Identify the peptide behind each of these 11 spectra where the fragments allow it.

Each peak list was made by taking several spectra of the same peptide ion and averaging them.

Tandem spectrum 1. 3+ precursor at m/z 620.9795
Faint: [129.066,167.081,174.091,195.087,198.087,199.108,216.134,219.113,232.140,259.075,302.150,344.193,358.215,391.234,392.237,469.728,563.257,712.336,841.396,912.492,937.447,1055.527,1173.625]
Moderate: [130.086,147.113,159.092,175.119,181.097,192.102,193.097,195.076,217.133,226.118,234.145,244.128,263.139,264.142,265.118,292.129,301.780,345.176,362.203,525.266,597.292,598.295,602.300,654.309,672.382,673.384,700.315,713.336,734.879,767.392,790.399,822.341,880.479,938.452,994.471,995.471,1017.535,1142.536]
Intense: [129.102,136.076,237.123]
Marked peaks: {"129.102": "y1-H2O", "130.086": "y1-NH3", "136.076": "imm Y", "147.113": "y1", "195.087": "internal HG", "216.134": "y2-H2O", "234.145": "y2", "237.123": "a2", "263.139": "y4^2", "265.118": "b2", "292.129": "internal YQ", "344.193": "y3-H2O", "345.176": "y3-NH3", "362.203": "y3", "525.266": "y4", "654.309": "y5", "734.879": "y13^2", "767.392": "y6", "790.399": "y14-NH3^2", "880.479": "y7", "1017.535": "y8", "1173.625": "y10"}
Best candidate: TYQGTHGVHILEYQSK (99%)
Chemical formula: C83H125N23O26 | Calculated mass: 1859.9166 Da

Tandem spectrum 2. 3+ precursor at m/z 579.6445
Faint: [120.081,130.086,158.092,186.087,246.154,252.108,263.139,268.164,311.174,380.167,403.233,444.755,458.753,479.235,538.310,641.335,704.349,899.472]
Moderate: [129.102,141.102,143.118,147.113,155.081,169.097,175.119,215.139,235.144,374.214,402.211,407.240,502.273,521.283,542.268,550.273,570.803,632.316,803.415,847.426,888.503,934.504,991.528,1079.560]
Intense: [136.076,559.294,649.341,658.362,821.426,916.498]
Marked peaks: {"136.076": "imm Y", "143.118": "a2", "155.081": "internal PG", "158.092": "y1-NH3", "175.119": "y1", "186.087": "internal GQ", "235.144": "internal YV-CO", "246.154": "y2", "252.108": "internal HN", "263.139": "internal YV", "268.164": "internal PGL", "374.214": "y3", "380.167": "internal HNQ", "402.211": "b8^2", "407.240": "b4", "458.753": "b9^2", "479.235": "internal VHNQ", "502.273": "y4", "521.283": "b5", "542.268": "y5-NH3", "559.294": "y5", "632.316": "b6-NH3", "641.335": "y6-NH3", "649.341": "b6", "658.362": "y6", "803.415": "b8", "821.426": "y7", "888.503": "a9", "899.472": "b9-NH3", "916.498": "b9", "934.504": "y8", "991.528": "y9", "1079.560": "b10"}
Best candidate: VAVHNQPGLYVGQQAR (99%)
Chemical formula: C76H121N25O22 | Calculated mass: 1735.9118 Da

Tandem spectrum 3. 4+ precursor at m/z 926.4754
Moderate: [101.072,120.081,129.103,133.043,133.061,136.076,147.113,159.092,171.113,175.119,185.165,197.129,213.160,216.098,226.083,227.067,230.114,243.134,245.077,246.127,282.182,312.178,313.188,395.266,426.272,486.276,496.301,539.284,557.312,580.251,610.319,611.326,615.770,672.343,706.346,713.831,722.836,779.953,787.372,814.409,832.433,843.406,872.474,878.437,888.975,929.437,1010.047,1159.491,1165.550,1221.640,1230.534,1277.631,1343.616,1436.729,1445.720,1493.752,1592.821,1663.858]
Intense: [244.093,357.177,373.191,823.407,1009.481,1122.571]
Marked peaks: {"101.072": "imm Q", "133.043": "imm C(cam)", "159.092": "imm W", "171.113": "internal AV", "175.119": "y1", "185.165": "a2", "213.160": "b2", "216.098": "internal SQ", "227.067": "internal DE-H2O", "230.114": "internal TQ", "244.093": "internal QD", "245.077": "internal DE", "312.178": "y2", "313.188": "internal QLA", "373.191": "b3", "486.276": "b4", "496.301": "y4", "557.312": "b5", "611.326": "y5", "672.343": "b6", "787.372": "b7", "823.407": "y7", "832.433": "y15^2", "888.975": "y16^2", "1009.481": "y8", "1122.571": "y9", "1159.491": "b10", "1221.640": "y10", "1230.534": "b11", "1343.616": "b12", "1436.729": "y12", "1493.752": "y13", "1592.821": "y14", "1663.858": "y15"}
Best candidate: VLC[Carbamidomethyl]IADDEQDALTQLAAVLAVGSQVLWPDDALHR (99%)
Chemical formula: C162H260N44O53S | Calculated mass: 3701.8723 Da

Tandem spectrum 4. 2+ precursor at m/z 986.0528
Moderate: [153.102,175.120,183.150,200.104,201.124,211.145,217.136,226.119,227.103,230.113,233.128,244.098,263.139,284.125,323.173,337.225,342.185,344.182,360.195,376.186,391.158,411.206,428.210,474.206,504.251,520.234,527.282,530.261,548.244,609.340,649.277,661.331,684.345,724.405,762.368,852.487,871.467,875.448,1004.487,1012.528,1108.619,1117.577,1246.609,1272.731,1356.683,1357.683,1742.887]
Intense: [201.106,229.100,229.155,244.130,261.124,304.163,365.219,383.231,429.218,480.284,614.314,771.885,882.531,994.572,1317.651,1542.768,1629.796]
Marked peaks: {"229.155": "y2-NH3", "871.467": "y15-NH3^2", "882.531": "y8", "1272.731": "y11"}
Best candidate: VLQQMVYNLPPDITLVK (60%); or something unlisted (40%)

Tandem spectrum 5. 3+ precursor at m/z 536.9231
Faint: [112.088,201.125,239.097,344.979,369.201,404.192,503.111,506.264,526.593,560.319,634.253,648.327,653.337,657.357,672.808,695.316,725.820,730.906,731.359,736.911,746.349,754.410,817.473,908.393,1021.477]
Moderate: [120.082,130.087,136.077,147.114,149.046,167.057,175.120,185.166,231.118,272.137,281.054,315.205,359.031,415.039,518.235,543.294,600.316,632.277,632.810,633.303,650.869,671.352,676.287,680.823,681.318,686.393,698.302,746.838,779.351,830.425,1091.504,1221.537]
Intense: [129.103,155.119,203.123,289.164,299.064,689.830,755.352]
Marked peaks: {"112.088": "imm R-NH3", "120.082": "imm F", "175.120": "y1", "203.123": "a2", "231.118": "b2", "272.137": "y2-NH3", "289.164": "y2", "404.192": "y3", "518.235": "y4", "632.277": "y5", "632.810": "y10^2", "633.303": "y10^2 isotope", "680.823": "y11-H2O^2", "681.318": "y11-NH3^2", "689.830": "y11^2", "746.349": "y12-H2O^2", "746.838": "y12-NH3^2", "755.352": "y12^2", "779.351": "y6", "830.425": "b7", "908.393": "y7", "1021.477": "y8"}
Best candidate: VMNSRLEFNNDNR (99%)
Chemical formula: C65H105N23O23S | Calculated mass: 1607.7474 Da

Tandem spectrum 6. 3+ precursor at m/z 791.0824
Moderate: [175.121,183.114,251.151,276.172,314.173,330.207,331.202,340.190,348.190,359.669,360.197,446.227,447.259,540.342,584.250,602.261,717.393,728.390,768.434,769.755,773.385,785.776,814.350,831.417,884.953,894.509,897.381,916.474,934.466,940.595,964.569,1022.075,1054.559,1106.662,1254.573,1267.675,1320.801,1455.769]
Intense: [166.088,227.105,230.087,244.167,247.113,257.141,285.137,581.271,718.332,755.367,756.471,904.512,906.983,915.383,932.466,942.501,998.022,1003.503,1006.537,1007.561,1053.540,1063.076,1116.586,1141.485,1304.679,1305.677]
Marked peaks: {"166.088": "y3-NH3^2", "183.114": "b2-CH4SO", "247.113": "b2", "348.190": "y3", "360.197": "b3", "447.259": "y4", "581.271": "b10-H2O^2", "769.755": "precursor-CH4SO^3", "773.385": "b7-CH4SO", "906.983": "y15^2", "942.501": "y16^2", "998.022": "y17-NH3^2", "1006.537": "y17^2", "1054.559": "y18-NH3^2", "1063.076": "y18^2"}
Best candidate: VM[Oxidation]LQAYDEGRLDKLYIVSNK (90%)
Chemical formula: C105H171N27O33S | Calculated mass: 2370.2253 Da

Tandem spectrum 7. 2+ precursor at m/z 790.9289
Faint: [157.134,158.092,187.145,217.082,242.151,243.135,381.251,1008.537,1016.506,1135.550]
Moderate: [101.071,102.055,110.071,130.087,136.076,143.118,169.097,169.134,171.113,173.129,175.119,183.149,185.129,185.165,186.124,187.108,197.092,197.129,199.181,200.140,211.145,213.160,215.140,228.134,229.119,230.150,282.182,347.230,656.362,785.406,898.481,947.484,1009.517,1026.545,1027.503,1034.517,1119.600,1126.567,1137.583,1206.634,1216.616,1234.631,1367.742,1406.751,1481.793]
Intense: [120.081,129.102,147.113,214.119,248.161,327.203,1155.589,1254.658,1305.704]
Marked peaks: {"101.071": "imm Q", "102.055": "imm E", "129.102": "y1-H2O", "130.087": "y1-NH3", "147.113": "y1", "169.097": "internal SV-H2O", "185.165": "internal LV-CO", "186.124": "a2", "187.108": "internal SV", "197.092": "b2-NH3", "200.140": "internal NL-CO", "213.160": "internal LV", "214.119": "b2", "228.134": "internal NL", "229.119": "internal VE", "230.150": "y2-H2O", "242.151": "internal QL", "248.161": "y2", "327.203": "b3", "347.230": "y3", "785.406": "y7", "898.481": "y8", "947.484": "b8", "1008.537": "y9-H2O", "1009.517": "y9-NH3", "1016.506": "b9-H2O", "1026.545": "y9", "1034.517": "b9", "1137.583": "y10-H2O", "1155.589": "y10", "1206.634": "a11", "1216.616": "b11-H2O", "1234.631": "b11", "1254.658": "y11", "1367.742": "y12", "1481.793": "y13"}
Best candidate: VNLVEQLESLSVTK plus a sodium ion in place of a proton (+21.982 Da), site not determined (99%)

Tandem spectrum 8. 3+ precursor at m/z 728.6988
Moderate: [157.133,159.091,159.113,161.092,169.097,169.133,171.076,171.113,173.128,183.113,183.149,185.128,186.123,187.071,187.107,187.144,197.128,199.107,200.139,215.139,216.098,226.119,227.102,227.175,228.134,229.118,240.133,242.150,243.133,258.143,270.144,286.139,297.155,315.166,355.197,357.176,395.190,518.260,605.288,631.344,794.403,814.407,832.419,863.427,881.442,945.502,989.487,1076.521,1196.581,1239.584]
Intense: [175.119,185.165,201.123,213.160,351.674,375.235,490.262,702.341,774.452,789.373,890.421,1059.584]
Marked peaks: {"159.113": "internal SV-CO", "169.097": "internal SV-H2O", "173.128": "a2", "175.119": "y1", "183.113": "b2-H2O", "187.107": "internal SV", "199.107": "internal PE-CO", "201.123": "b2", "216.098": "internal TN", "227.102": "internal PE", "240.133": "internal EK-H2O", "258.143": "internal EK", "286.139": "internal TSP", "297.155": "b3-H2O", "315.166": "b3", "351.674": "y6^2", "355.197": "internal PEK", "375.235": "y3", "395.190": "y7^2", "490.262": "y4", "518.260": "internal PEKY", "605.288": "y5", "631.344": "internal PEKYL", "702.341": "y6", "789.373": "y7", "794.403": "internal PEKYLY", "814.407": "b7-H2O", "832.419": "b7", "890.421": "y8", "945.502": "b8", "989.487": "y9", "1076.521": "y10", "1239.584": "y11"}
Best candidate: VTNPEKYLYSVTSPDDSLR (99%)
Chemical formula: C96H150N24O34 | Calculated mass: 2183.0746 Da

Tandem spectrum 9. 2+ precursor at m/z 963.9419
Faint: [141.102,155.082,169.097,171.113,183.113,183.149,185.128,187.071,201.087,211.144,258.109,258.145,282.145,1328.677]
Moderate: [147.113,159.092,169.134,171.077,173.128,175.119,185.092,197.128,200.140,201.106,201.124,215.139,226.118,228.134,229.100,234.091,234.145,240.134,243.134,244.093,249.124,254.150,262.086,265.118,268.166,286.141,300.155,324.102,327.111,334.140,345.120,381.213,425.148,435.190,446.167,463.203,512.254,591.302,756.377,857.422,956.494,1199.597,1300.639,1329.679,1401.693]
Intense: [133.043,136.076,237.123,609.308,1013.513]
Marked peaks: {"133.043": "imm C(cam)", "136.076": "imm Y", "147.113": "y1", "159.092": "imm W", "173.128": "internal VT-CO", "183.113": "internal VT-H2O", "201.106": "internal PM-CO", "201.124": "internal VT", "229.100": "internal PM", "234.091": "internal C[Carbamidomethyl]T-CO", "234.145": "y2", "237.123": "a2", "240.134": "internal GVT-H2O", "249.124": "internal TF", "258.145": "internal GVT", "262.086": "internal C[Carbamidomethyl]T", "265.118": "b2", "324.102": "internal YC[Carbamidomethyl]", "381.213": "y3", "425.148": "b3", "463.203": "internal PMFS", "512.254": "y4", "591.302": "y5-H2O", "609.308": "y5", "756.377": "y6", "857.422": "y7", "956.494": "y8", "1013.513": "y9", "1199.597": "y10", "1300.639": "y11", "1401.693": "y12"}
Best candidate: TYC[Carbamidomethyl]TTTWGVTFPMFSK (99%)
Chemical formula: C89H127N19O25S2 | Calculated mass: 1925.8692 Da

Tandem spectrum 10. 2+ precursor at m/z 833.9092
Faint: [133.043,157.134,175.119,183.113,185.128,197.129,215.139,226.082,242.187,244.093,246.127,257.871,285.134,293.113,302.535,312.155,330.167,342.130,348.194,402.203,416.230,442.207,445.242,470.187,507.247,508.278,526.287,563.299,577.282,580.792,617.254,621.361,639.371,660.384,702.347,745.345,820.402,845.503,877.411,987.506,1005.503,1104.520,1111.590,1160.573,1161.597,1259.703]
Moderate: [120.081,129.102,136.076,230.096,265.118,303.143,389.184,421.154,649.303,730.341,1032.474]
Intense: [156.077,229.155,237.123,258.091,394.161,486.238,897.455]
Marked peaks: {"120.081": "imm F", "136.076": "imm Y", "156.077": "y1", "237.123": "a2", "265.118": "b2", "285.134": "y2-H2O", "303.143": "y2", "342.130": "internal PDE", "394.161": "b3", "416.230": "y3", "470.187": "internal PDEQ", "507.247": "b4", "563.299": "y4", "580.792": "y9^2", "617.254": "internal PDEQF", "730.341": "internal PDEQFL", "820.402": "y6", "1032.474": "y8", "1104.520": "b9", "1160.573": "y9"}
Best candidate: TYEIKPDEQFLFH (99%)
Chemical formula: C79H111N17O23 | Calculated mass: 1665.8039 Da

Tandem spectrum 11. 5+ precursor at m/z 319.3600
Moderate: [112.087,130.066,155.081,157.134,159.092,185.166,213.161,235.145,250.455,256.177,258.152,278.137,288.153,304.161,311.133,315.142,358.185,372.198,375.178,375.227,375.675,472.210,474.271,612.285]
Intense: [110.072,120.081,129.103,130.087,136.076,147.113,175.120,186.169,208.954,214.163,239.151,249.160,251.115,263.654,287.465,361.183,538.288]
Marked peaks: {"110.072": "imm H", "112.087": "imm R-NH3", "120.081": "b2-NH3^2", "175.120": "y1", "239.151": "b2-NH3", "250.455": "y7^3", "256.177": "b2", "278.137": "y5^2", "304.161": "y2", "375.178": "y7^2", "375.675": "y7^2 isotope", "612.285": "y6"}
Best candidate: VRIEAQM[Oxidation]HGGGHER (90%)
Chemical formula: C64H105N25O21S | Calculated mass: 1591.7638 Da

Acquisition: The sample comes from Escherichia coli. The data were collected using HCD fragmentation.